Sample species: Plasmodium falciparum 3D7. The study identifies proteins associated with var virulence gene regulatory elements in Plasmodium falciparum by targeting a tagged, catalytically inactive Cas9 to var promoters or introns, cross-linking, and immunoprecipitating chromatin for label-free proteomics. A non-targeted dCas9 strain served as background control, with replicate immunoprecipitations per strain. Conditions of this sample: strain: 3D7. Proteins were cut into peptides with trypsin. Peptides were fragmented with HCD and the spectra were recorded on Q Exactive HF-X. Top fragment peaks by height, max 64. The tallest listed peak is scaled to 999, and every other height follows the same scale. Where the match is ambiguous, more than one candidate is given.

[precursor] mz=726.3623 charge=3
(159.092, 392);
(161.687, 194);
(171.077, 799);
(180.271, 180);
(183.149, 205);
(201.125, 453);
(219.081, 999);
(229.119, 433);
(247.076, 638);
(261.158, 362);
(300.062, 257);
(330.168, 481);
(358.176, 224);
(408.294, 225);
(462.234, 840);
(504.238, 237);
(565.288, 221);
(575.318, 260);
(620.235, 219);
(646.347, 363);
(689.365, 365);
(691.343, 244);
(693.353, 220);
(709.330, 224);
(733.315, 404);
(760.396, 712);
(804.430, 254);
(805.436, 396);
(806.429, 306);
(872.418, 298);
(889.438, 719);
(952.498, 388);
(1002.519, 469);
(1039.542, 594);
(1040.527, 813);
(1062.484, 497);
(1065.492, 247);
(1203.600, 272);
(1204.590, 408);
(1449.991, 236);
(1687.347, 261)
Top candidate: FQDDNITIDIIENALSNNK (prob. 0.99)
Mods: none
Matched intensity: 36%
Bonds covered: 10 of 18
Taxon: Plasmodium falciparum
Stretches of unproven order: F1-N5, T7-D9, S16-N17, N18-K19
Annotated peaks: y2 at 261.16 | int. TID at 330.17 | y3-NH3 at 358.18 | y4 at 462.23 | y5 at 575.32 | b5 at 620.24 | y6 at 646.35 | b6 at 733.32 | y7 at 760.40 | y8-NH3 at 872.42 | y8 at 889.44 | y9 at 1002.52 | b9 at 1062.48